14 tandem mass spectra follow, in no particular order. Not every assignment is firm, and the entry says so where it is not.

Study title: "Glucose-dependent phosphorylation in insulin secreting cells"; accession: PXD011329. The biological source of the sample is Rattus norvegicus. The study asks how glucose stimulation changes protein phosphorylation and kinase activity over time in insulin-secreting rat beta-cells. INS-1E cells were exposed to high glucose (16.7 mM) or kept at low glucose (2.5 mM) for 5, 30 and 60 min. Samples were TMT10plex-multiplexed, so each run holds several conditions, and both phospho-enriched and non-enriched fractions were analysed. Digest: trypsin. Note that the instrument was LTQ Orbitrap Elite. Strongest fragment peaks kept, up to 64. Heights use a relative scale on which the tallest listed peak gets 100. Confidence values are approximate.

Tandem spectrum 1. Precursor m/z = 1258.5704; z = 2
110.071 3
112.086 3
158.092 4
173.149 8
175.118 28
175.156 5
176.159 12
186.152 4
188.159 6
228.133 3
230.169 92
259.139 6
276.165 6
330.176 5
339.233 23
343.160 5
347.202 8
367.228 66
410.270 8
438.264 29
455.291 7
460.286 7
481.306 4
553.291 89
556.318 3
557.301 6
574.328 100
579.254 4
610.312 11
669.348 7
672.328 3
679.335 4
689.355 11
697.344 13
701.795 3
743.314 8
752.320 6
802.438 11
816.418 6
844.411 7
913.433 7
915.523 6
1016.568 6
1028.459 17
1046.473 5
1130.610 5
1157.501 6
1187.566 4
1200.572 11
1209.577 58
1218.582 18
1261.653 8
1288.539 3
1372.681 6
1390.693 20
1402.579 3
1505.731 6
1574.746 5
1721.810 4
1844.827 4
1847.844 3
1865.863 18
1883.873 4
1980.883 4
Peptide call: [TMT6plex]-HADGSFS[Phospho]DEMNTILDNLATR 99%
Calculated mass: 2515.1253 Da
Precursor mass error: +0.4 ppm
Matched intensity: 88%
Cleavages seen: 19 of 19
Neutral mass: 2515.126 Da
Peaks accounted for: 110.071 [immonium H], 112.086 [immonium R-NH3], 158.092 [y1-NH3], 175.118 [y1], 228.133 [int NL], 230.169 [whole tag], 259.139 [y2-NH3], 276.165 [y2], 330.176 [y3-NH3], 339.233 [a1], 343.160 [int LDN], 347.202 [y3], 367.228 [b1], 410.270 [a2], 438.264 [b2], 460.286 [y4], 553.291 [b3], 556.318 [y5-H2O], 557.301 [y5-NH3], 574.328 [y5], 610.312 [b4], 669.348 [a5], 672.328 [y6-NH3], 679.335 [b5-H2O], 689.355 [y6], 697.344 [b5], 701.795 [b11-H3PO4²⁺], 752.320 [b12-H3PO4²⁺], 802.438 [y7], 816.418 [a6], 844.411 [b6], 913.433 [b7-H3PO4], 915.523 [y8], 1016.568 [y9], 1028.459 [b8-H3PO4], 1130.610 [y10], 1157.501 [b9-H3PO4], 1209.577 [p-H3PO4²⁺], 1261.653 [y11], 1288.539 [b10-H3PO4], 1372.681 [y12-H2O], 1390.693 [y12], 1402.579 [b11-H3PO4], 1505.731 [y13], 1574.746 [y14-H3PO4], 1721.810 [y15-H3PO4], 1844.827 [b15-H3PO4], 1865.863 [y17-H3PO4], 1980.883 [y18-H3PO4]

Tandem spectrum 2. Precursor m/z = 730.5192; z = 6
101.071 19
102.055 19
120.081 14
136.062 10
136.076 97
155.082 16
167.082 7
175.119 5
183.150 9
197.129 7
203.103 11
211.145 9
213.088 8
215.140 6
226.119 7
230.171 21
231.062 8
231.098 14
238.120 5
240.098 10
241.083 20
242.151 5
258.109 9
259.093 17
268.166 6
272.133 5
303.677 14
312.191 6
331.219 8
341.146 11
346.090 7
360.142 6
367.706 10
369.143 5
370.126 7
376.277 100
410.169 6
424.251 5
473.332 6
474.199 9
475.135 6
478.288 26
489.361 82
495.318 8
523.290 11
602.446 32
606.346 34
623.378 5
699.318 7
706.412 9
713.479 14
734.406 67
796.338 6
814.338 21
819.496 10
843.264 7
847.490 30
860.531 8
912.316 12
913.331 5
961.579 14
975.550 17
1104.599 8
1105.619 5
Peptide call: [TMT6plex]-TFQQIQEEEDDDYPGSYS[Phospho]PQDPSAGPLLTEELIK[TMT6plex] 50%; alternatively [TMT6plex]-TFQQIQEEEDDDYPGS[Phospho]YSPQDPSAGPLLTEELIK[TMT6plex] 10%; alternatively [TMT6plex]-TFQQIQEEEDDDYPGSYSPQDPS[Phospho]AGPLLTEELIK[TMT6plex] 10%; alternatively [TMT6plex]-TFQQIQEEEDDDYPGSY[Phospho]SPQDPSAGPLLTEELIK[TMT6plex] 5%; alternatively anything else 25%
Neutral mass: 4377.072 Da
Peaks accounted for for the first candidate: 101.071 [immonium Q], 102.055 [immonium E], 120.081 [immonium F], 136.076 [immonium Y], 155.082 [int PG], 183.150 [int PL-CO], 197.129 [int LT-H2O], 203.103 [int TE-CO], 211.145 [int PL], 213.088 [int DP], 215.140 [int LT], 226.119 [int PQ], 230.171 [whole tag], 231.062 [int DD], 231.098 [int TE], 240.098 [int QE-H2O], 241.083 [int EE-H2O], 242.151 [int QI], 258.109 [int QE], 259.093 [int EE], 268.166 [int GPL], 331.219 [b1], 341.146 [int PQD], 346.090 [int DDD], 360.142 [int TEE], 376.277 [y1], 475.135 [int EDDD], 478.288 [b2], 489.361 [y2], 523.290 [int PSAGPL], 602.446 [y3], 606.346 [b3], 706.412 [a4], 713.479 [y4-H2O], 734.406 [b4], 819.496 [a5], 847.490 [b5], 860.531 [y5], 961.579 [y6], 975.550 [b6], 1104.599 [b7]

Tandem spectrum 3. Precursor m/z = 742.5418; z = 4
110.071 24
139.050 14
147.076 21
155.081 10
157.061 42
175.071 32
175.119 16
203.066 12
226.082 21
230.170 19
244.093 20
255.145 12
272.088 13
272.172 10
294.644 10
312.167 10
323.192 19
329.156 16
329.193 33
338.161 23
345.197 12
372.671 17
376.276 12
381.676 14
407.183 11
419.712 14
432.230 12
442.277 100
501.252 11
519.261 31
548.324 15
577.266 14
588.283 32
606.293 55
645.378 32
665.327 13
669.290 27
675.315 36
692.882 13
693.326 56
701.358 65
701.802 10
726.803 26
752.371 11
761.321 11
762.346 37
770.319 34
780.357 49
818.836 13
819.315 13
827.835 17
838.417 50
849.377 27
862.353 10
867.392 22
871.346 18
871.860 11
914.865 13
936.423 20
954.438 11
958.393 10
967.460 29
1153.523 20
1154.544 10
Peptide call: [TMT6plex]-DSSSSSSSSSSDSDS[Phospho]DGEEHGSDIGPR 98%
Calculated mass: 2966.1373 Da
Precursor mass error: +0.3 ppm
Matched intensity: 75%
Cleavages seen: 16 of 26
Neutral mass: 2966.138 Da
Peaks accounted for: 110.071 [immonium H], 147.076 [int SS-CO], 155.081 [int GP], 157.061 [int SS-H2O], 175.071 [int SS], 175.119 [y1], 203.066 [int SD], 230.170 [whole tag], 255.145 [y2-NH3], 272.172 [y2], 312.167 [y3-NH3], 329.193 [y3], 345.197 [b1], 419.712 [y8²⁺], 432.230 [b2], 442.277 [y4], 501.252 [b3-H2O], 519.261 [b3], 577.266 [y11²⁺], 588.283 [b4-H2O], 606.293 [b4], 665.327 [a5], 669.290 [y13-H3PO4²⁺], 675.315 [b5-H2O], 693.326 [b5], 701.358 [y7], 726.803 [y14-H3PO4²⁺], 762.346 [b6-H2O], 770.319 [y15-H3PO4²⁺], 780.357 [b6], 819.315 [y15²⁺], 827.835 [y16-H3PO4²⁺], 838.417 [y8], 849.377 [b7-H2O], 867.392 [b7], 871.346 [y17-H3PO4²⁺], 914.865 [y18-H3PO4²⁺], 967.460 [y9], 1153.523 [y11]

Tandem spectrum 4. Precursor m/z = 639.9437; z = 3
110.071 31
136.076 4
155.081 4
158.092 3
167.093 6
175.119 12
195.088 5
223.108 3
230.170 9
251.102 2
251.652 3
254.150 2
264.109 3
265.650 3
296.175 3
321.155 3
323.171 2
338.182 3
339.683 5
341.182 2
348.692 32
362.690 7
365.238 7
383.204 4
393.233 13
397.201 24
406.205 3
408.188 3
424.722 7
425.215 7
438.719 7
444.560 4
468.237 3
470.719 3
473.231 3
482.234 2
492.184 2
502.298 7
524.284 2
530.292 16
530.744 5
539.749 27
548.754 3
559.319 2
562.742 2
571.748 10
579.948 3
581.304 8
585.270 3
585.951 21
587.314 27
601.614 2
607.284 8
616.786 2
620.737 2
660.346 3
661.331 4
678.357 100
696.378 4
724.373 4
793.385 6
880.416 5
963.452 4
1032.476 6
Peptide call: [TMT6plex]-YHGHS[Phospho]M[Oxidation]SDPGVSYR 90%; alternatively [TMT6plex]-YHGHSM[Oxidation]S[Phospho]DPGVSYR 5%
Calculated mass: 1916.8080 Da
Precursor mass error: +0.7 ppm
Matched intensity: 66%
Cleavages seen: 12 of 13
Neutral mass: 1916.809 Da
Peaks accounted for for the first candidate: 110.071 [immonium H], 136.076 [immonium Y], 155.081 [int PG], 158.092 [y1-NH3], 167.093 [int HG-CO], 175.119 [y1], 195.088 [int HG], 223.108 [int SY-CO], 230.170 [whole tag], 251.102 [int SY], 254.150 [int PGV], 265.650 [b2²⁺], 321.155 [y2-NH3], 338.182 [y2], 339.683 [y6²⁺], 341.182 [int PGVS], 362.690 [b4²⁺], 365.238 [a1], 393.233 [b1], 408.188 [y3-NH3], 425.215 [y3], 470.719 [b6-H3PO4²⁺], 502.298 [a2], 524.284 [y4], 530.292 [b2], 559.319 [a3], 571.748 [b8-H3PO4²⁺], 581.304 [y5], 587.314 [b3], 607.284 [p-H3PO4³⁺], 620.737 [b8²⁺], 660.346 [y6-H2O], 661.331 [y6-NH3], 678.357 [y6], 696.378 [a4], 724.373 [b4], 793.385 [y7], 880.416 [y8], 963.452 [y9-CH4SO]

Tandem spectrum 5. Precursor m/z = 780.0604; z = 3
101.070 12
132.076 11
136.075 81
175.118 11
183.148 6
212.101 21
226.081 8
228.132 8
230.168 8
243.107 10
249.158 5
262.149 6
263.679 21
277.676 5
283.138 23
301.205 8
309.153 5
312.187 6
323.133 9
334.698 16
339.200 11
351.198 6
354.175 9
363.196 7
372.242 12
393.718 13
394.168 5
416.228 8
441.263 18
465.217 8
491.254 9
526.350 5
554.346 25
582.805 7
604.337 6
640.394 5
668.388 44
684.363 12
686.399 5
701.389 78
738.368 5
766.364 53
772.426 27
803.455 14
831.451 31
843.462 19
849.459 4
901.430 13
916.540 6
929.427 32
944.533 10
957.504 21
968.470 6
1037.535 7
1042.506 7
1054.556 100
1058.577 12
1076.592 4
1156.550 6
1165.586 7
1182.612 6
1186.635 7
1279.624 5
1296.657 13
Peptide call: [TMT6plex]-AAS[Phospho]LNYLNQPNAAPLQTSR 99%
Calculated mass: 2337.1681 Da
Precursor mass error: -3.7 ppm
Matched intensity: 82%
Cleavages seen: 16 of 18
Neutral mass: 2337.159 Da
Peaks accounted for: 101.070 [immonium Q], 136.075 [immonium Y], 175.118 [y1], 212.101 [int PN], 228.132 [int LN], 230.168 [whole tag], 243.107 [int NQ], 262.149 [y2], 283.138 [int PNA], 301.205 [b1], 339.200 [int PLQ], 351.198 [y6²⁺], 354.175 [int PNAA], 363.196 [y3], 372.242 [b2], 441.263 [b3-H3PO4], 491.254 [y4], 554.346 [b4-H3PO4], 582.805 [y11-H2O²⁺], 604.337 [y5], 668.388 [b5-H3PO4], 684.363 [y6-NH3], 701.389 [y6], 738.368 [a5], 766.364 [b5], 772.426 [y7], 831.451 [b6-H3PO4], 843.462 [y8], 901.430 [a6], 929.427 [b6], 944.533 [b7-H3PO4], 957.504 [y9], 1037.535 [y10-NH3], 1042.506 [b7], 1054.556 [y10], 1058.577 [b8-H3PO4], 1156.550 [b8], 1165.586 [y11-NH3], 1182.612 [y11], 1186.635 [b9-H3PO4], 1279.624 [y12-NH3], 1296.657 [y12]

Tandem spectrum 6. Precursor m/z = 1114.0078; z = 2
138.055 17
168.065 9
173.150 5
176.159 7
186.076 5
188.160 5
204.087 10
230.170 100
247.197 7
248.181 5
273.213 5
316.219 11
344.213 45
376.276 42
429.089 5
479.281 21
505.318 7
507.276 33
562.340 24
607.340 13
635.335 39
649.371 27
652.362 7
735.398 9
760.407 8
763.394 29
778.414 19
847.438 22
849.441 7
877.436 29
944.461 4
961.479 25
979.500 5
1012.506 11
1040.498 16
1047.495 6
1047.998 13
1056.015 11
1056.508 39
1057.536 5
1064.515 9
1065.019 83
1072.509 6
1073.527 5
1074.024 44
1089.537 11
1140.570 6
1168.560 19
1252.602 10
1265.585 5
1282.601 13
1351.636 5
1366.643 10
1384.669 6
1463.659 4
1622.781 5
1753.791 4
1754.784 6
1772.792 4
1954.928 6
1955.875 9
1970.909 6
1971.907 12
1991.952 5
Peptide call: [TMT6plex]-NYQQNYQNS[Phospho]ESGEK[TMT6plex] 99%
Calculated mass: 2225.9996 Da
Precursor mass error: +0.6 ppm
Matched intensity: 69%
Cleavages seen: 13 of 13
Neutral mass: 2226.001 Da
Peaks accounted for: 230.170 [whole tag], 316.219 [a1], 344.213 [b1], 376.276 [y1], 479.281 [a2], 505.318 [y2], 507.276 [b2], 562.340 [y3], 607.340 [a3], 635.335 [b3], 649.371 [y4], 735.398 [a4], 760.407 [y5-H2O], 763.394 [b4], 778.414 [y5], 847.438 [y6-H3PO4], 849.441 [a5], 877.436 [b5], 961.479 [y7-H3PO4], 1012.506 [a6], 1040.498 [b6], 1065.019 [p-H3PO4²⁺], 1089.537 [y8-H3PO4], 1140.570 [a7], 1168.560 [b7], 1252.602 [y9-H3PO4], 1265.585 [b8-NH3], 1282.601 [b8], 1366.643 [y10-H3PO4]

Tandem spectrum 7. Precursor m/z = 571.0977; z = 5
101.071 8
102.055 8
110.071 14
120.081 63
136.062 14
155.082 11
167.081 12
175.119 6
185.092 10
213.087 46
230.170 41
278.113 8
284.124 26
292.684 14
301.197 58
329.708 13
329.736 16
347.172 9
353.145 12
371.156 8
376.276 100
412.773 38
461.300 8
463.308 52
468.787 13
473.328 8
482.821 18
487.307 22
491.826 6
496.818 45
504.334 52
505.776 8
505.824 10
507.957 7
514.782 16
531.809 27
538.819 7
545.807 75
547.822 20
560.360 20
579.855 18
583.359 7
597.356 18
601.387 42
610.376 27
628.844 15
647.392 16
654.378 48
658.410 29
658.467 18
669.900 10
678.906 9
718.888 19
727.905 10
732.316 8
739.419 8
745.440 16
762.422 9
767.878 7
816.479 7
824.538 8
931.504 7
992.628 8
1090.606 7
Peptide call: [TMT6plex]-AK[TMT6plex]PS[Phospho]PAPS[Phospho]PTISAPDASGPQK[TMT6plex] 98%
Calculated mass: 2850.4538 Da
Precursor mass error: -0.6 ppm
Matched intensity: 59%
Cleavages seen: 10 of 20
Neutral mass: 2850.452 Da
Peaks accounted for: 101.071 [immonium Q], 155.082 [int GP], 185.092 [int PD-CO], 213.087 [int PD], 230.170 [whole tag], 284.124 [int APD], 292.684 [y3-NH3²⁺], 301.197 [y3²⁺], 329.708 [y4²⁺], 329.736 [b2²⁺], 371.156 [int SAPD], 376.276 [y1], 412.773 [b4-H3PO4²⁺], 461.300 [b5-H3PO4²⁺], 487.307 [y2-NH3], 496.818 [b6-H3PO4²⁺], 504.334 [y2], 505.776 [y8-H2O²⁺], 514.782 [y8²⁺], 545.807 [b6²⁺], 601.387 [y3], 628.844 [b8-H3PO4²⁺], 658.410 [y4], 658.467 [b2], 745.440 [y5], 767.878 [b10-H2O²⁺], 816.479 [y6], 824.538 [b4-H3PO4], 931.504 [y7], 992.628 [b6-H3PO4], 1090.606 [b6]

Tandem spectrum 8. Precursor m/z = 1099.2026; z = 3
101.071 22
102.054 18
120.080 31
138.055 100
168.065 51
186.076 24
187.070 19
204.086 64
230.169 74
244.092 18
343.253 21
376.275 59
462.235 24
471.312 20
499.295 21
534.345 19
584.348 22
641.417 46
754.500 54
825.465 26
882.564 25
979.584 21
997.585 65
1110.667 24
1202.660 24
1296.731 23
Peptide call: [TMT6plex]-LQGLLQDLGEAAAQQPPPTS[Phospho]PGWDTGQNP 75%; alternatively [TMT6plex]-LQGLLQDLGEAAAQQPPPT[Phospho]SPGWDTGQNP 5%; alternatively [TMT6plex]-LQGLLQDLGEAAAQQPPPTSPGWDT[Phospho]GQNP 5%
Neutral mass: 3294.586 Da
Peaks accounted for for the first candidate: 101.071 [immonium Q], 102.054 [immonium E], 230.169 [whole tag], 343.253 [b1], 471.312 [b2], 641.417 [b4], 754.500 [b5], 882.564 [b6], 997.585 [b7], 1110.667 [b8], 1296.731 [b10]

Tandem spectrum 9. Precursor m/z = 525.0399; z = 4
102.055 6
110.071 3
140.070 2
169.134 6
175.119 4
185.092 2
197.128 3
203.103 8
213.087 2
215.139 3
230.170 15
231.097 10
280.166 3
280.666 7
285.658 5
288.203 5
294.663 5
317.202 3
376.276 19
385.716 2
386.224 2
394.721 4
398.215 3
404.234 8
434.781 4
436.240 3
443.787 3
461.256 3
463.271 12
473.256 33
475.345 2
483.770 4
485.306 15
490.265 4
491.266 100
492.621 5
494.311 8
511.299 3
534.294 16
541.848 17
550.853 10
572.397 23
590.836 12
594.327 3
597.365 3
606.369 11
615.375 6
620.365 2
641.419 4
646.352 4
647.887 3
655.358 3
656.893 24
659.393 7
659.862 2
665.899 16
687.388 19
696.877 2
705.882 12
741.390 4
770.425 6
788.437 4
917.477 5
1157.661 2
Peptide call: [TMT6plex]-SSSPVTELTARS[Phospho]PVK[TMT6plex] 98%
Calculated mass: 2096.1284 Da
Precursor mass error: +1.0 ppm
Matched intensity: 78%
Cleavages seen: 11 of 14
Neutral mass: 2096.130 Da
Peaks accounted for: 102.055 [immonium E], 169.134 [int PV-CO], 185.092 [int SP], 197.128 [int PV], 203.103 [int TE-CO], 213.087 [int TE-H2O], 215.139 [int LT], 230.170 [whole tag], 231.097 [int TE], 317.202 [b1], 376.276 [y1], 386.224 [b2-H2O], 404.234 [b2], 434.781 [y6-H3PO4²⁺], 463.271 [a3], 473.256 [b3-H2O], 475.345 [y2], 483.770 [y6²⁺], 485.306 [y7-H3PO4²⁺], 491.266 [b3], 534.294 [y7²⁺], 541.848 [y8-H3PO4²⁺], 572.397 [y3], 590.836 [y8²⁺], 606.369 [y9-H3PO4²⁺], 641.419 [y4-H3PO4], 646.352 [y9-H2O²⁺], 655.358 [y9²⁺], 656.893 [y10-H3PO4²⁺], 659.393 [a5], 687.388 [b5], 696.877 [y10-H2O²⁺], 705.882 [y10²⁺], 770.425 [b6-H2O], 788.437 [b6], 917.477 [b7]

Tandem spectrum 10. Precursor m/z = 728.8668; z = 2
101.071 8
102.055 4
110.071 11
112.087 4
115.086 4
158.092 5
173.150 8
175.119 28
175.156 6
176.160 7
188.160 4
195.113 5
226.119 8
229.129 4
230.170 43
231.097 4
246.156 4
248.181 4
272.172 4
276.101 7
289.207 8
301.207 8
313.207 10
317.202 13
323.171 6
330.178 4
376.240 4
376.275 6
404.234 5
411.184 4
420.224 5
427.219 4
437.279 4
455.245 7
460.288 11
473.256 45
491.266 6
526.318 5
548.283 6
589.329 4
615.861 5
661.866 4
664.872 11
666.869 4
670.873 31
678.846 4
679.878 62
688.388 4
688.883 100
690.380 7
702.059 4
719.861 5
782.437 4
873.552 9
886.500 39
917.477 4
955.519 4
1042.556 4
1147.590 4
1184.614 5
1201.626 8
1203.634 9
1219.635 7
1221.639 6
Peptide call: [TMT6plex]-SSS[Phospho]PVTELTAR 99%
Calculated mass: 1455.7173 Da
Precursor mass error: +1.2 ppm
Matched intensity: 46%
Cleavages seen: 8 of 10
Neutral mass: 1455.719 Da
Peaks accounted for: 102.055 [immonium E], 112.087 [immonium R-NH3], 158.092 [y1-NH3], 175.119 [y1], 229.129 [y2-NH3], 230.170 [whole tag], 246.156 [y2], 289.207 [a1], 317.202 [b1], 330.178 [y3-NH3], 376.240 [a2], 404.234 [b2], 427.219 [int PVTE], 460.288 [y4], 473.256 [b3-H3PO4], 589.329 [y5], 679.878 [p-H3PO4²⁺], 690.380 [y6], 719.861 [p-H2O²⁺], 886.500 [y8], 955.519 [y9-H3PO4], 1042.556 [y10-H3PO4]

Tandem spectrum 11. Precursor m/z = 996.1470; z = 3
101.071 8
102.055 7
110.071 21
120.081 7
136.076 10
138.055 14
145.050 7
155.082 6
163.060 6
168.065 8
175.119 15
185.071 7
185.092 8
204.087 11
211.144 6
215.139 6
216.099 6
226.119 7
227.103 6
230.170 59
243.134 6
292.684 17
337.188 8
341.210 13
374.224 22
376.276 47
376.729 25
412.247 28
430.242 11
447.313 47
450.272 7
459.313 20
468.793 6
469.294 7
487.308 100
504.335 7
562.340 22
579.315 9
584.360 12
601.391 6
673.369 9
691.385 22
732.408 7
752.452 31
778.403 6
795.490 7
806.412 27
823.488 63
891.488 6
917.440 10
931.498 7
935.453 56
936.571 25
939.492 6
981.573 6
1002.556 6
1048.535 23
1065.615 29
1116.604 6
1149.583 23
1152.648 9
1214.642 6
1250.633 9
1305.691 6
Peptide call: [TMT6plex]-GSLPPAALESSDS[Phospho]TNTTIEDEDAK[TMT6plex] 40%; alternatively [TMT6plex]-GSLPPAALESS[Phospho]DSTNTTIEDEDAK[TMT6plex] 35%; alternatively [TMT6plex]-GSLPPAALESSDST[Phospho]NTTIEDEDAK[TMT6plex] 15%
Neutral mass: 2985.419 Da
Peaks accounted for for the first candidate: 102.055 [immonium E], 211.144 [int LP], 215.139 [int TI], 216.099 [int TN], 230.170 [whole tag], 243.134 [int LE], 337.188 [y4-H2O²⁺], 374.224 [b2], 376.276 [y1], 447.313 [y2], 450.272 [int PPAAL], 459.313 [a3], 469.294 [b3-H2O], 487.308 [b3], 562.340 [y3], 579.315 [int PPAALE], 584.360 [b4], 673.369 [y4-H2O], 691.385 [y4], 752.452 [b6], 795.490 [a7], 806.412 [y5], 823.488 [b7], 917.440 [y6-H2O], 935.453 [y6], 936.571 [b8], 1048.535 [y7], 1065.615 [b9], 1149.583 [y8], 1152.648 [b10], 1250.633 [y9]

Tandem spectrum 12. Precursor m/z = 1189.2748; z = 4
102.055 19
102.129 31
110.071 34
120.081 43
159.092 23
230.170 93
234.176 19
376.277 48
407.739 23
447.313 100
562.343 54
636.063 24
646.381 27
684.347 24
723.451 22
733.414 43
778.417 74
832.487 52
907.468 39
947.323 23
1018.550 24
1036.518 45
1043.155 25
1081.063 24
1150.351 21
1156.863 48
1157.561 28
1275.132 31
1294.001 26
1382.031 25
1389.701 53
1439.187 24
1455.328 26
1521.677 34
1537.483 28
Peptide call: [TMT6plex]-YGPVSVADTTGS[Phospho]GAADAK[TMT6plex]DDDDIDLFGS[Phospho]DDEEESEDAK[TMT6plex] 30%; alternatively [TMT6plex]-YGPVSVADTT[Phospho]GSGAADAK[TMT6plex]DDDDIDLFGS[Phospho]DDEEESEDAK[TMT6plex] 15%; alternatively [TMT6plex]-YGPVSVADT[Phospho]TGSGAADAK[TMT6plex]DDDDIDLFGS[Phospho]DDEEESEDAK[TMT6plex] 15%; alternatively [TMT6plex]-YGPVSVADTT[Phospho]GS[Phospho]GAADAK[TMT6plex]DDDDIDLFGSDDEEESEDAK[TMT6plex] 10%; alternatively anything else 30%
Neutral mass: 4753.070 Da
Peaks accounted for for the first candidate: 102.055 [immonium E], 120.081 [immonium F], 230.170 [whole tag], 376.277 [y1], 447.313 [y2], 562.343 [y3], 646.381 [b4], 733.414 [b5], 778.417 [y5], 832.487 [b6], 907.468 [y6], 1018.550 [b8], 1036.518 [y7], 1275.132 [b22-H3PO4²⁺], 1521.677 [y12-H3PO4]

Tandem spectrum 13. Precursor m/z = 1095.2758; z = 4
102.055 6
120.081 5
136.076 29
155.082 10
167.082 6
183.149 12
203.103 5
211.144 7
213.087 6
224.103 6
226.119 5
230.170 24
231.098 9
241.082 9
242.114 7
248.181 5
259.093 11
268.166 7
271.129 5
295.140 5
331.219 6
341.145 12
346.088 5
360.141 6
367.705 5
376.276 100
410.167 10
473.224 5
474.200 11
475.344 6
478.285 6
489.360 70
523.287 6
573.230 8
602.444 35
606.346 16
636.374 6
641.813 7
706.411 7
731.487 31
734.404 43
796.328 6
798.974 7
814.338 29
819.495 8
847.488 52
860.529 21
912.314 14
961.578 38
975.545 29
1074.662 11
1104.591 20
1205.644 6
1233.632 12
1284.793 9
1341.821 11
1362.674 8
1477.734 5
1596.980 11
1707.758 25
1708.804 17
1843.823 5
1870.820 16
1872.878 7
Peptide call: [TMT6plex]-TFQQIQEEEDDDYPGSYS[Phospho]PQDPSAGPLLTEELIK[TMT6plex] 75%; alternatively [TMT6plex]-TFQQIQEEEDDDYPGS[Phospho]YSPQDPSAGPLLTEELIK[TMT6plex] 20%
Neutral mass: 4377.074 Da
Peaks accounted for for the first candidate: 102.055 [immonium E], 120.081 [immonium F], 136.076 [immonium Y], 155.082 [int PG], 183.149 [int PL-CO], 203.103 [int TE-CO], 211.144 [int PL], 213.087 [int DP], 224.103 [int PGS-H2O], 226.119 [int PQ], 230.170 [whole tag], 231.098 [int TE], 241.082 [int EE-H2O], 242.114 [int PGS], 259.093 [int EE], 268.166 [int GPL], 331.219 [b1], 341.145 [int PQD], 346.088 [int DDD], 360.141 [int TEE], 376.276 [y1], 473.224 [int LTEE], 478.285 [b2], 489.360 [y2], 523.287 [int PSAGPL], 602.444 [y3], 606.346 [b3], 706.411 [a4], 731.487 [y4], 734.404 [b4], 798.974 [y13²⁺], 819.495 [a5], 847.488 [b5], 860.529 [y5], 961.578 [y6], 975.545 [b6], 1074.662 [y7], 1104.591 [b7], 1205.644 [y21-H3PO4²⁺], 1233.632 [b8], 1284.793 [y9], 1341.821 [y10], 1362.674 [b9], 1707.758 [b12], 1870.820 [b13]

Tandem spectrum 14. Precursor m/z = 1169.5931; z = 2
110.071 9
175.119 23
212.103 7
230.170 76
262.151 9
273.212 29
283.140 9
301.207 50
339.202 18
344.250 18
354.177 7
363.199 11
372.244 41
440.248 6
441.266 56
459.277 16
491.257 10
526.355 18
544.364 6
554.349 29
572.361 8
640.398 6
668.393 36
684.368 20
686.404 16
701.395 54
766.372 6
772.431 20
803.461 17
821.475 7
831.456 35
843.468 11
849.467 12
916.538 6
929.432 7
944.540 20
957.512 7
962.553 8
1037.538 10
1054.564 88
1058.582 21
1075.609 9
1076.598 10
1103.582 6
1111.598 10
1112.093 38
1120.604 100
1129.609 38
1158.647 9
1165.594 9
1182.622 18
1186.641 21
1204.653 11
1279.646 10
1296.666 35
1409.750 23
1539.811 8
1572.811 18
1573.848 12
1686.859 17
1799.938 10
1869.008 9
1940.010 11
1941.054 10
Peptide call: [TMT6plex]-AAS[Phospho]LNYLNQPNAAPLQTSR 99%
Calculated mass: 2337.1681 Da
Precursor mass error: +1.5 ppm
Matched intensity: 78%
Cleavages seen: 17 of 18
Neutral mass: 2337.172 Da
Peaks accounted for: 175.119 [y1], 212.103 [int PN], 230.170 [whole tag], 262.151 [y2], 273.212 [a1], 283.140 [int PNA], 301.207 [b1], 339.202 [int PLQ], 344.250 [a2], 354.177 [int PNAA], 363.199 [y3], 372.244 [b2], 440.248 [int PLQT], 441.266 [b3-H3PO4], 491.257 [y4], 554.349 [b4-H3PO4], 668.393 [b5-H3PO4], 684.368 [y6-NH3], 701.395 [y6], 766.372 [b5], 772.431 [y7], 831.456 [b6-H3PO4], 843.468 [y8], 929.432 [b6], 944.540 [b7-H3PO4], 957.512 [y9], 1037.538 [y10-NH3], 1054.564 [y10], 1058.582 [b8-H3PO4], 1120.604 [p-H3PO4²⁺], 1165.594 [y11-NH3], 1182.622 [y11], 1186.641 [b9-H3PO4], 1279.646 [y12-NH3], 1296.666 [y12], 1409.750 [y13], 1539.811 [b13-H3PO4], 1572.811 [y14], 1686.859 [y15], 1799.938 [y16], 1940.010 [y18-H3PO4]